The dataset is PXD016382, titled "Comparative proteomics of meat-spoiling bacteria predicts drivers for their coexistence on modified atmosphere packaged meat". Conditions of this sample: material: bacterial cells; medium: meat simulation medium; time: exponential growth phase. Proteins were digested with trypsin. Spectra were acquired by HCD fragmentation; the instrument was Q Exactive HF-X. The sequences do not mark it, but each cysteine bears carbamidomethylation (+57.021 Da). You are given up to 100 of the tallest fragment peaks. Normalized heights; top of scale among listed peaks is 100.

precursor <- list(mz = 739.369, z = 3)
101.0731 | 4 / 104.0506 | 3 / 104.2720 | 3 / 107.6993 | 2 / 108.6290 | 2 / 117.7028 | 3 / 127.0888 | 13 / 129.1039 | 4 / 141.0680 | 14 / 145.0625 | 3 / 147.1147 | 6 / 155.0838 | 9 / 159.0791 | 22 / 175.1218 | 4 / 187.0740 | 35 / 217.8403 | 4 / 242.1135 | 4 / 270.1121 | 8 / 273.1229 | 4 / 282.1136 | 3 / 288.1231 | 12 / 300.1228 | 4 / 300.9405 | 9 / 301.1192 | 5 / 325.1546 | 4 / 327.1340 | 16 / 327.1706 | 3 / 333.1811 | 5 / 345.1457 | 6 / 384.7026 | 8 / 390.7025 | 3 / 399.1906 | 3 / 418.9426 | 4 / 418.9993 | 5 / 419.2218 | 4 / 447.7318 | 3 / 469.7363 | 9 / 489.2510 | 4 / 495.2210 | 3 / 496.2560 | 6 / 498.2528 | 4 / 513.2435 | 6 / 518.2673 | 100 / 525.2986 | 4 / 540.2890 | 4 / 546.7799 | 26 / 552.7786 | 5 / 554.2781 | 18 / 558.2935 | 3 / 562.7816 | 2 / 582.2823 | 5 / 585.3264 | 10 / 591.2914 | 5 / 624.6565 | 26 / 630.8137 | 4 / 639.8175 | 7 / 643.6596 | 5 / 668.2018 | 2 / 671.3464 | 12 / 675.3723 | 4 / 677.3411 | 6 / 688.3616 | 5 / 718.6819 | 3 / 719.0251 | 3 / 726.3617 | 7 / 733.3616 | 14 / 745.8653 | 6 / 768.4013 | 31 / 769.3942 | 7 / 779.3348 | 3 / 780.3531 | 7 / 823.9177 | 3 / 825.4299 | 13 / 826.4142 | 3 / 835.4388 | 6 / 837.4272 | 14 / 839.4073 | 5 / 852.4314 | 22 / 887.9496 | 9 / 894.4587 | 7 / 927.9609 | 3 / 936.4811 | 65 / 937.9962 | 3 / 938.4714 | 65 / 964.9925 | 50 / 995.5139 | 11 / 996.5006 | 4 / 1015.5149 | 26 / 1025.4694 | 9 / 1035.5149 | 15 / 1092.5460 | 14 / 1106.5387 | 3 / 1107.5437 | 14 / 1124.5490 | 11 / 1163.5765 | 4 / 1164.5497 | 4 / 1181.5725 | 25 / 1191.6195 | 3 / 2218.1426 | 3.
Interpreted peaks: none
First choice: not identified